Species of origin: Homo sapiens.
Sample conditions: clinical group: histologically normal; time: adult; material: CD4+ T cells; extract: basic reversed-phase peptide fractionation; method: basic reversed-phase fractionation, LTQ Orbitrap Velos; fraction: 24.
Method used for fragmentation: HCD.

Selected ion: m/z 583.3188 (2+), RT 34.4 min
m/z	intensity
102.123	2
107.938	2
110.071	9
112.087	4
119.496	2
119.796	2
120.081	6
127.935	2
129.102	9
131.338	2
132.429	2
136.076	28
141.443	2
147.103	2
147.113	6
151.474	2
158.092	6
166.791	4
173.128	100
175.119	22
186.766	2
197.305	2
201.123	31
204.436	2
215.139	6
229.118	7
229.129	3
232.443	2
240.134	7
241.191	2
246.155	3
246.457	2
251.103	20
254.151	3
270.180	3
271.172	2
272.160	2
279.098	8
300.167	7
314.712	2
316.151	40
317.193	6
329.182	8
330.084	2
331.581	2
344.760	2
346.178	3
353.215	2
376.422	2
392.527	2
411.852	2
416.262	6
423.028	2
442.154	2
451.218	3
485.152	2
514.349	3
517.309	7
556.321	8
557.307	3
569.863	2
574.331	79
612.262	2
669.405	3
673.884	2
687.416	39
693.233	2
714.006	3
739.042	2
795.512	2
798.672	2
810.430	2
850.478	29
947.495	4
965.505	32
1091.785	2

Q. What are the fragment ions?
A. {"y1": 175.119, "y2": 246.155, "y3": 317.193, "y4": 416.262, "y5": 517.309, "y6": 574.331, "y7": 687.416, "y8": 850.478, "y9": 965.505, "b2": 201.123, "b3": 316.151, "y1-NH3": 158.092, "y2-NH3": 229.129, "y3-NH3": 300.167, "y6-H2O": 556.321, "y6-NH3": 557.307, "y7-H2O": 669.405, "y9-H2O": 947.495, "a2": 173.128, "int. LD": 229.118, "int. DY-CO": 251.103, "int. LGT-H2O": 254.151, "int. LGT": 272.160, "int. DY": 279.098, "int. GTVA": 329.182, "R-NH3 immonium": 112.087, "Y immonium": 136.076}

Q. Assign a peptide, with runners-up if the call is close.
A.
* SLDYLGTVAAR: confident